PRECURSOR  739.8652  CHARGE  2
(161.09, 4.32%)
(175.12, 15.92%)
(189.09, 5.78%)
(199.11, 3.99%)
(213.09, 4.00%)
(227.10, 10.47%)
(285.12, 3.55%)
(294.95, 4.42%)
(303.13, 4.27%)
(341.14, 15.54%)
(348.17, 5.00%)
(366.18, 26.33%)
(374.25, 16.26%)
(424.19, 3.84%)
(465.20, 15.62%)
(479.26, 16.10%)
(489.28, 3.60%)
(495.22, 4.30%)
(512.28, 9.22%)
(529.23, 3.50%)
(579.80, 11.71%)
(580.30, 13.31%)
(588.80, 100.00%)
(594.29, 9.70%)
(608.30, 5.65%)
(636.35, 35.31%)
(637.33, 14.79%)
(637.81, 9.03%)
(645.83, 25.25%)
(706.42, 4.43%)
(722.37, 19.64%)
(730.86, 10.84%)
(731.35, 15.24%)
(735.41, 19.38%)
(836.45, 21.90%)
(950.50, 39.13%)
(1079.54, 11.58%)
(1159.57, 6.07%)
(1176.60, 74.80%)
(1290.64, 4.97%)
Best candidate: TSNPENTVFDAKR, very high
Mods: none | Mass error: -0.2 ppm | Intensity explained: 76% | From protein: Endoplasmic reticulum chaperone BiP (HSPA5, P11021) | Location: 85-97 | Protein's organism: Homo sapiens | Neutral mass: 1477.716 Da | Stretches of unproven order: T1-S2, A11-K12
Ion assignments: 175.12 = y1, 374.25 = y3, 489.28 = y4, 636.35 = y5, 735.41 = y6, 836.45 = y7, 950.50 = y8, 1079.54 = y9, 1176.60 = y10, 588.80 = y10++, 1290.64 = y11, 645.83 = y11++, 189.09 = b2, 303.13 = b3, 529.23 = b5, 1159.57 = y10-NH3, 579.80 = y10-H2O++, 580.30 = y10-NH3++, 285.12 = b3-H2O, 161.09 = a2, 730.86 = precursor-H2O++, 731.35 = precursor-NH3++, 199.11 = int(PE-CO), 227.10 = int(PE), 341.14 = int(NPE)

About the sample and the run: The material is from Homo sapiens. The data were collected using HCD fragmentation.